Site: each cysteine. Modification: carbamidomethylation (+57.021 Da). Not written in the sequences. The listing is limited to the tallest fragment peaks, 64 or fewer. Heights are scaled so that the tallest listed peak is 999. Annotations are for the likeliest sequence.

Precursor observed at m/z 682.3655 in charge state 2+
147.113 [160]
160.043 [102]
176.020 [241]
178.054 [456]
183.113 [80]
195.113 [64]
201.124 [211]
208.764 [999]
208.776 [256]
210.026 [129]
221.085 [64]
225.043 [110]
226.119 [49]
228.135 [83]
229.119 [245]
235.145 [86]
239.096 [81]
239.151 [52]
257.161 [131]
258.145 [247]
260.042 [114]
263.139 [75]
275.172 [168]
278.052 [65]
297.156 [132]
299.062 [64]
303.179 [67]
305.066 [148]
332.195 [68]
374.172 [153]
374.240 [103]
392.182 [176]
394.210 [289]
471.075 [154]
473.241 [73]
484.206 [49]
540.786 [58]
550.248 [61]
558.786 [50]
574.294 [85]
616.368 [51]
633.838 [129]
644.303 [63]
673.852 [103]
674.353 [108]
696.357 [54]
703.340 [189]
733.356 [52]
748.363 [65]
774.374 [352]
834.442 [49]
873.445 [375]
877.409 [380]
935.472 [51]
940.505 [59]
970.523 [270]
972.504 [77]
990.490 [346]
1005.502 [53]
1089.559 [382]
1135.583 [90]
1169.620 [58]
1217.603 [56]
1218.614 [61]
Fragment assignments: y1 +K (147.113), y2 +Q (275.172), y3 +V (374.240), y5 +EI (616.368), y8 +PQE (970.523), y10 +AQ (1169.620), y11(2+) +P (633.838), b2 +PP (195.113), b4 +AQ (394.210), b7 +PQE (748.363), b8 +E (877.409), b9 +I (990.490), b10 +V (1089.559), y2-H2O (257.161), y2-NH3 (258.145), y9-H2O(2+) (540.786), p-NH3(2+) (673.852), int PAQ (297.156), int PQEE (484.206), int PQEEIV (696.357), p-NH3(2+) iso1 (674.353)
Interpretation: PPAQPQEEIVQK, 99%
Mods: none
Molecular formula: C60H98N16O20
Precursor error: +1.6 ppm
Intensity explained: 35%
Bond coverage: 8 of 11
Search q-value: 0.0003
Termini: one end was not made by the enzyme

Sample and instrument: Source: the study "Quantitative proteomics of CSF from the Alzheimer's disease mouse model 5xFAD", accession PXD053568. This sample is of Mus musculus origin. Sample details: material: cerebrospinal fluid. The proteins were cleaved with trypsin. Instrument = Q Exactive HF; fragmentation = HCD.